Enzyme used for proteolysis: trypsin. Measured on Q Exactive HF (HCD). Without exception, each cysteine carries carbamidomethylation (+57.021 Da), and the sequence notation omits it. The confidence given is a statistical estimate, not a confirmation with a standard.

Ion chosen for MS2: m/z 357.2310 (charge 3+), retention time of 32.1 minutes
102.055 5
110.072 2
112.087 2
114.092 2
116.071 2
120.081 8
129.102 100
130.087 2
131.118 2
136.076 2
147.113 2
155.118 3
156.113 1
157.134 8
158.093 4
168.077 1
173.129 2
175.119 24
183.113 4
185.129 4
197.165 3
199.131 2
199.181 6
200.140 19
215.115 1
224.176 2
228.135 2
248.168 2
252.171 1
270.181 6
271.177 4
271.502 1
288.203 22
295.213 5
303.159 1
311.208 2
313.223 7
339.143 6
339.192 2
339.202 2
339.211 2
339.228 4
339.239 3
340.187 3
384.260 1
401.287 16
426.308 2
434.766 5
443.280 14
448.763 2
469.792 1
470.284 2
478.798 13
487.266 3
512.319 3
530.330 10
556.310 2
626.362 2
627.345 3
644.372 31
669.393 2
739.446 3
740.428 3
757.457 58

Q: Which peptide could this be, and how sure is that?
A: LAKLNQ(+0.98)LLR (confidence 99%)

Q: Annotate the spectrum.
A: 175.119 y1 | 288.203 y2 | 401.287 y3 | 530.330 y4 | 644.372 y5 | 757.457 y6 | 443.280 y7++ | 478.798 y8++ | 185.129 b2 | 313.223 b3 | 426.308 b4 | 669.393 b6 | 158.093 y1-NH3 | 271.177 y2-NH3 | 384.260 y3-NH3 | 512.319 y4-H2O | 627.345 y5-NH3 | 740.428 y6-NH3 | 434.766 y7-NH3++ | 470.284 y8-NH3++ | 295.213 b3-H2O | 157.134 a2 | 200.140 int AK | 228.135 int LN | 112.087 immonium R-NH3

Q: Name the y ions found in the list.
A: y1, y2, y3, y4, y5, y6, y7 and y8.

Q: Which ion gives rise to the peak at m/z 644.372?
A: The peak at m/z 644.372 is the ion y5, which here means the last 5 residues (NQLLR), charge 1+.

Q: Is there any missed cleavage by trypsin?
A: Yes: after K3 (1 in all).

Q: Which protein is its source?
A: Enolase 1 (ENO1, P00924, Saccharomyces cerevisiae), residues 407 to 415 (shared; other genes: 1).